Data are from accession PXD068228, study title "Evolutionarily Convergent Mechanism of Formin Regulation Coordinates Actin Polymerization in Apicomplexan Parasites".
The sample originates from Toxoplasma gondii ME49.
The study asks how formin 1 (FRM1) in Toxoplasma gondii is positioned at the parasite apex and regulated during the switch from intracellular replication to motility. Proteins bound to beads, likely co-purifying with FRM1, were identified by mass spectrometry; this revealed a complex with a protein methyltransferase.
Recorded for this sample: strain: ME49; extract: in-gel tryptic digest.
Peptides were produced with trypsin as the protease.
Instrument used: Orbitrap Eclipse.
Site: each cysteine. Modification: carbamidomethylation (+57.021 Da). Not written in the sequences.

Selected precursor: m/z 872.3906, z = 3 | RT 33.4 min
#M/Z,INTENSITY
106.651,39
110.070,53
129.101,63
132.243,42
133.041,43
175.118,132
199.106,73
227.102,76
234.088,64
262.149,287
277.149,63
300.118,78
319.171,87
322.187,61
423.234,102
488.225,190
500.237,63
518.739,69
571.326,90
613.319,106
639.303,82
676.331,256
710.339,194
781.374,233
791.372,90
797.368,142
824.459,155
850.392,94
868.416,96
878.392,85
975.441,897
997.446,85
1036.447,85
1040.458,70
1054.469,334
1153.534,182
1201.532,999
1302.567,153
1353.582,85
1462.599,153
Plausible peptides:
  ALHTSEAASEGVCTPEPSDSAAQGSR | 0.99
Modifications: only the fixed ones | Molecular formula: C104H167N33O44S | Matched intensity: 85% | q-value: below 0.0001
Peak annotations: y1 at 175.118; y2 at 262.149; y3 at 319.171; y7 at 676.331; y8 at 791.372; y9 at 878.392; y10 at 975.441; y10^2+ at 488.225; y12 at 1201.532; y13 at 1302.567; y14 at 1462.599; b3 at 322.187; b4 at 423.234; b6 at 639.303; b7 at 710.339; b8 at 781.374; b9 at 868.416; b10 at 997.446; b11 at 1054.469; b12 at 1153.534; b9-H2O at 850.392; b11-H2O at 1036.447; b11-H2O^2+ at 518.739; b21-H2O^2+ at 1040.458; internal TP at 199.106; internal PE at 227.102; internal PSD at 300.118; immonium H at 110.070; immonium C(cam) at 133.041